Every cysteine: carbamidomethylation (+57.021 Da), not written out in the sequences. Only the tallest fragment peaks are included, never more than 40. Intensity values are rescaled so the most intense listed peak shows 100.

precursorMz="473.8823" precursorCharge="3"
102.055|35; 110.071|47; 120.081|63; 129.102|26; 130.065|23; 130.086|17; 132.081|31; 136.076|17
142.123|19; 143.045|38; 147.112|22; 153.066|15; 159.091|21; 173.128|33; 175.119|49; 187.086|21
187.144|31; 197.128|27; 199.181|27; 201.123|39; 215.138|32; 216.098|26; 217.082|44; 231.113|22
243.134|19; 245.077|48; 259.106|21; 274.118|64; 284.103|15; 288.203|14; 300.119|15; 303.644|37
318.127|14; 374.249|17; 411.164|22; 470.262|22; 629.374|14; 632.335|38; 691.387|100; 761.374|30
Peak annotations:
* 274.118 = a(2)
* 632.335 = y(5)
* 102.055 = imm(E)
* 761.374 = y(6)
* 129.102 = y(1)-H2O
* 147.112 = y(1)
* 159.091 = imm(W)
* 130.086 = y(1)-NH3
* 374.249 = y(3)
* 284.103 = b(2)-H2O
Suggested sequence: DWDELEEEARK
Confidence: highly likely
Other possibilities: none
Modified residues: none; Calculated monoisotopic mass: 1418.6314 Da; Precursor mass error: -4.4 ppm; Intensity explained: 23%; Backbone bonds with an ion: 4 of 10; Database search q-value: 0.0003; Protein: FACT complex subunit SPT16 (SUPT16H, Q9Y5B9); Position in protein: 989-999; Species: Homo sapiens

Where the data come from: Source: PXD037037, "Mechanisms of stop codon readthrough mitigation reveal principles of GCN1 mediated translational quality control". Organisms in this study: Caenorhabditis elegans and Homo sapiens. The enzyme used for digestion was trypsin. Run on Q Exactive HF, fragmented with HCD.